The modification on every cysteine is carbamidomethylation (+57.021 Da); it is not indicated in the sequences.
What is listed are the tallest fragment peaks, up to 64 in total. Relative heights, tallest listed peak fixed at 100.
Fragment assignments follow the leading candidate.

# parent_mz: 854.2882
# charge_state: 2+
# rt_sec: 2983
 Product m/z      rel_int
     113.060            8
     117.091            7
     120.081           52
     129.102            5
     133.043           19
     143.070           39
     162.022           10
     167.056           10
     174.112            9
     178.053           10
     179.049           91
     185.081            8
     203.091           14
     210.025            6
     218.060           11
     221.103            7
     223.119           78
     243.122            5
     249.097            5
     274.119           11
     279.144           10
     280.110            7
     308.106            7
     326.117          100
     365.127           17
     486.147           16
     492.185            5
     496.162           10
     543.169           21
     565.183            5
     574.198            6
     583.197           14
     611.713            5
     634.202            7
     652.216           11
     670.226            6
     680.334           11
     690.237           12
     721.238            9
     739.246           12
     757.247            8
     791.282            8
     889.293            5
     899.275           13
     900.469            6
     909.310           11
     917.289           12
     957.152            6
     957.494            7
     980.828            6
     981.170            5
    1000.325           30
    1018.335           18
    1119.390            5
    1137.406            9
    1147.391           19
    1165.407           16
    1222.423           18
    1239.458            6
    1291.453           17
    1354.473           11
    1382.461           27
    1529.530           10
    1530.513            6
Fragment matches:
mz,ion
120.081,Imm-F
133.043,Imm-C(cam)
179.049,y1
218.060,internal GC
221.103,a2
249.097,b2
308.106,y2-H2O
326.117,y2
365.127,internal FGC
486.147,y3
496.162,b4
543.169,y4
565.183,b5-H2O
574.198,b10-H2O++
583.197,b5
611.713,b11++
652.216,b6-H2O
670.226,b6
690.237,y5
739.246,b7-H2O
757.247,b7
791.282,y6
889.293,a8
899.275,b8-H2O
917.289,b8
1000.325,b9-H2O
1018.335,b9
1137.406,a10
1147.391,b10-H2O
1165.407,b10
1222.423,b11
1382.461,b12
1529.530,b13
Ranking:
- [Gln->pyro-Glu]-QHSCSSSCTFGCFC	99%
Modified residues: cyclisation to pyroglutamate on the N-terminus
Molecular formula: C67H94N20O25S4
Theoretical neutral mass: 1706.5582 Da
Error: +2.1 ppm
Bonds covered: 11 of 13
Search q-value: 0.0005
Source protein: Mucin-6 (MUC6, Q6W4X9)
Organism: Homo sapiens
Residues whose order the peaks leave open: Q1-H2, S3-C4

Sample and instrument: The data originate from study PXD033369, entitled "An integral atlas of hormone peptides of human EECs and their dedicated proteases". The analysed material came from Homo sapiens. Recorded for this sample: genotype: wild type. The analysis was done without digesting the sample with a protease. The measurements were made on Orbitrap Exploris 480.